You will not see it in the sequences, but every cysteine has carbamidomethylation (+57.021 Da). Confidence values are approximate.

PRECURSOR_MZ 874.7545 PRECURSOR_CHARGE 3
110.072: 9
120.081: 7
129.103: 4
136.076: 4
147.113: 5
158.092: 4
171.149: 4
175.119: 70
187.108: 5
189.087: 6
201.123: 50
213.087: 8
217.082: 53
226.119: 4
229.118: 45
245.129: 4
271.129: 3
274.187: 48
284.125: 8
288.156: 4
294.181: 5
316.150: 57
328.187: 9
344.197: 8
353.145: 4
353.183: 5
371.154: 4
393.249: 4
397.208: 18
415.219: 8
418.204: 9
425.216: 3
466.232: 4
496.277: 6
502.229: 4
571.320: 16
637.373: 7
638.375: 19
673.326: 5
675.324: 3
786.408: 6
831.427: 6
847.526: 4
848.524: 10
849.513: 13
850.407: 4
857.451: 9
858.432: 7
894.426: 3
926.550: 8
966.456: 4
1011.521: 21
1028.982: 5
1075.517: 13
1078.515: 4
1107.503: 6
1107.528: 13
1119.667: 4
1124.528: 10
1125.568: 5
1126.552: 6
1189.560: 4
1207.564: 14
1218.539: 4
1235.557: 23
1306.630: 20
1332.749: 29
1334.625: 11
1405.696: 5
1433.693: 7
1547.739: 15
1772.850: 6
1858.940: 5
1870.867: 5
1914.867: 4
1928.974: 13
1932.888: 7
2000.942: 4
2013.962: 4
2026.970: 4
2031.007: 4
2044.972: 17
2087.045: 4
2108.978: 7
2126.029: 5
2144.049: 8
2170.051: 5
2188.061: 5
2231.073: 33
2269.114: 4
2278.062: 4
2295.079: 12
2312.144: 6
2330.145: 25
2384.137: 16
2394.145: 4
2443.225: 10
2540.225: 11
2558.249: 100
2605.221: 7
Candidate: DLVSVLQEANQVVNPQLQTM(+15.99)ADR with a calcium ion in place of two protons (+37.947 Da) (unlocalised) (very likely)
Measured neutral mass: 2621.242 Da
Labelled peaks:
  175.119 y(1)
  850.407 y(7)
  1075.517 y(9)
  1189.560 y(10)
  2108.978 y(18)
  2295.079 y(20)
  2394.145 y(21)
  229.118 b(2)
  328.187 b(3)
  415.219 b(4)
  1107.503 b(10)
  1235.557 b(11)
  1334.625 b(12)
  1433.693 b(13)
  1547.739 b(14)
  1772.850 b(16)
  158.092 y(1)-NH3
  673.326 y(6)-CH4SO
  786.408 y(7)-CH4SO
  1011.521 y(9)-CH4SO
  1125.568 y(10)-CH4SO
  2044.972 y(18)-CH4SO
  2144.049 y(19)-CH4SO
  2231.073 y(20)-CH4SO
  2278.062 y(20)-NH3
  2330.145 y(21)-CH4SO
  2443.225 y(22)-CH4SO
  397.208 b(4)-H2O
  496.277 b(5)-H2O
  1218.539 b(11)-NH3
  2269.114 b(21)-CH4SO
  2384.137 b(22)-CH4SO
  201.123 a(2)
  1207.564 a(11)
  1306.630 a(12)
  1405.696 a(13)

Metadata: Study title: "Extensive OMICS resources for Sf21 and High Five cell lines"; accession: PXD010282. The study covers Spodoptera frugiperda and Trichoplusia ni. Sample details: strain: Sf21; material: cells; extract: tryptic peptides, high pH reversed-phase prefractionated; method: MaxQuant Andromeda peak list, HCD FTMS. Protease for the digest: trypsin. Fragment peaks have been charge-reduced to 1+ wherever their charge could be determined.